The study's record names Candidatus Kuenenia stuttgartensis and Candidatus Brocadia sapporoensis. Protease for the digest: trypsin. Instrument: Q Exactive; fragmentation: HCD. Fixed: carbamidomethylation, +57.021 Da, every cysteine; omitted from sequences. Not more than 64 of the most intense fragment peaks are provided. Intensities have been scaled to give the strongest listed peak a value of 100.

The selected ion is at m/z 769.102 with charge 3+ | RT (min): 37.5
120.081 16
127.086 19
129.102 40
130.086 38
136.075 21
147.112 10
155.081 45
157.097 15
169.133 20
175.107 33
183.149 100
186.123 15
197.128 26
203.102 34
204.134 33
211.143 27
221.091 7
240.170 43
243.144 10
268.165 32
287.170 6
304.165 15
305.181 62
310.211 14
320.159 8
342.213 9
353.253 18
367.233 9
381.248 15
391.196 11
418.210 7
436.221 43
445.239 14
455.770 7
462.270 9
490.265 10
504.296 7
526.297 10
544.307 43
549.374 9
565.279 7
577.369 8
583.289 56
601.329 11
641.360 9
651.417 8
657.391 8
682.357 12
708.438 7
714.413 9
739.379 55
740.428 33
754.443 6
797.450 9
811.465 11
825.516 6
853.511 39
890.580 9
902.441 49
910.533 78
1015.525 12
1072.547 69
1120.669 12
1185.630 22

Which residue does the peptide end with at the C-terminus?
That is lysine (K).

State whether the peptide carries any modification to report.
No modifications to list.

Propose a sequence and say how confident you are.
{"TTGGKVPVIGPILGLYGVFMTGK": "99%"}

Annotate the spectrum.
mz,ion
120.08,Imm-F
127.09,int GP-CO
129.10,y1-H2O
130.09,y1-NH3
136.08,Imm-Y
147.11,y1
155.08,int GP
157.10,int GV
169.13,int VP-CO
175.11,a2
183.15,int PI-CO
186.12,y2-H2O
197.13,int VP
203.10,b2
204.13,y2
211.14,int PI
221.09,int YG
243.14,int GGK
268.17,int IGP
287.17,y3-H2O
304.17,int GVF
305.18,y3
310.21,int PVI
320.16,int YGV
342.21,int GGKV
367.23,int PVIG
381.25,int IGPI
391.20,int GLYG
418.21,y4-H2O
436.22,y4
445.24,b5
455.77,b10^2
504.30,b11^2
526.30,b6-H2O
544.31,b6
565.28,y5-H2O
577.37,int PVIGPI
583.29,y5
641.36,b7
657.39,int PILGLY
682.36,y6
739.38,y7
740.43,b8
825.52,a9
853.51,b9
902.44,y8
910.53,b10
1015.53,y9
1072.55,y10
1120.67,b12
1185.63,y11

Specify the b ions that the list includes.
b2, b5, b6, b7, b8, b9, b10, b11 and b12.

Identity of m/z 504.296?
The peak at m/z 504.296 comes from b11^2, that is, the first 11 residues (TTGGKVPVIGP), charge 2+.